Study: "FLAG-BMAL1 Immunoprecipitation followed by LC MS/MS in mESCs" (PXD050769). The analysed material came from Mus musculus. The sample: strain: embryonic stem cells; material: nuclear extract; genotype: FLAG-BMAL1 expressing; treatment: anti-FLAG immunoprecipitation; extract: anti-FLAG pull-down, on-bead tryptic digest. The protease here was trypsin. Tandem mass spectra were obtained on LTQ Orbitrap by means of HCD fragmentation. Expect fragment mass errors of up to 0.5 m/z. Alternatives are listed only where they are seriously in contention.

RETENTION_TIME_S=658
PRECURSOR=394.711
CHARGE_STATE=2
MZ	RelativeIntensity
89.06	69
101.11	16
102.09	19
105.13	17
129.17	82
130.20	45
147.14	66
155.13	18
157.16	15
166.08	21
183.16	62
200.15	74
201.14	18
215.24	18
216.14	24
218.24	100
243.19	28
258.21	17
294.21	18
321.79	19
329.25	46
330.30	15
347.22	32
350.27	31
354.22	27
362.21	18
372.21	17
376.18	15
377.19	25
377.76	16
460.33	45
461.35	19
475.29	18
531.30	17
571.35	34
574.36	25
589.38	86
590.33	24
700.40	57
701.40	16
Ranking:
* AQELEAK: 0.85
Molecular formula: C33H57N9O13
Monoisotopic mass: 787.4076 Da
Neutral mass: 787.407 Da
Order not shown by the fragments: A1-Q2
Annotation: y_1 +K = 147.14, y_2 +A = 218.24, y_3 +E = 347.22, y_4 +L = 460.33, y_5 +E = 589.38, b_2 +AQ = 200.15, b_3 +E = 329.25, b_5 +LE = 571.35, y_1-H2O = 129.17, b_2-NH3 = 183.16, y_4 iso1 = 461.35, y_5 iso1 = 590.33